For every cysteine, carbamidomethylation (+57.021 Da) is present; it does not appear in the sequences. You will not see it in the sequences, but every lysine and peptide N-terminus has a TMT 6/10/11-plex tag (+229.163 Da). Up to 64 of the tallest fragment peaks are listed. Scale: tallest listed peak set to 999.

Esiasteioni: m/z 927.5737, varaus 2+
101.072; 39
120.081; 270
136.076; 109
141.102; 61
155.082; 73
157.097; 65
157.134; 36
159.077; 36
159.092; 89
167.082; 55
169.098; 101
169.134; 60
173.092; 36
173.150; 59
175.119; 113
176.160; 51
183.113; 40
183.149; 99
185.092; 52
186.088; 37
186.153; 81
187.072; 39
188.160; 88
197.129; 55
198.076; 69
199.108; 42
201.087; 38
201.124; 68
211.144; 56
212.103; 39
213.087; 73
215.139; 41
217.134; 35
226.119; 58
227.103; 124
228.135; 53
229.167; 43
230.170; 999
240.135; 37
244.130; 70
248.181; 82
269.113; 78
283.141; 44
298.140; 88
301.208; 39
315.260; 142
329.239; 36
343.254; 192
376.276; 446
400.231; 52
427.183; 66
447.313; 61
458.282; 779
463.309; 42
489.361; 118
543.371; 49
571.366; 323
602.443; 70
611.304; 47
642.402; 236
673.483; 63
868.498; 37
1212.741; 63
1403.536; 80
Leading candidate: LDLAPEAELALLK (99%)
Modifications: only the fixed ones
Formula: C80[13C]8H150N16[15N]2O24
Calculated monoisotopic mass: 1853.1279 Da
Taxon: Emiliania huxleyi
Measured neutral mass: 1853.133 Da
Order not fixed by the main ion series: P5-E6, A7-L9
Interpreted peaks:
230.170	whole tag
298.140	int. APE
315.260	a(1)
343.254	b(1)
376.276	y(1)
427.183	int. PEAE
458.282	b(2)
489.361	y(2)
543.371	a(3)
571.366	b(3)
602.443	y(3)
611.304	int. PEAELA
642.402	b(4)
673.483	y(4)
868.498	b(6)
1212.741	y(9)

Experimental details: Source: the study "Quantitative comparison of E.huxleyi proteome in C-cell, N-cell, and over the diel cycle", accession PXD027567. Sampled organism(s): Emiliania huxleyi. Enzyme used for proteolysis: trypsin. These are HCD spectra acquired on Q Exactive HF.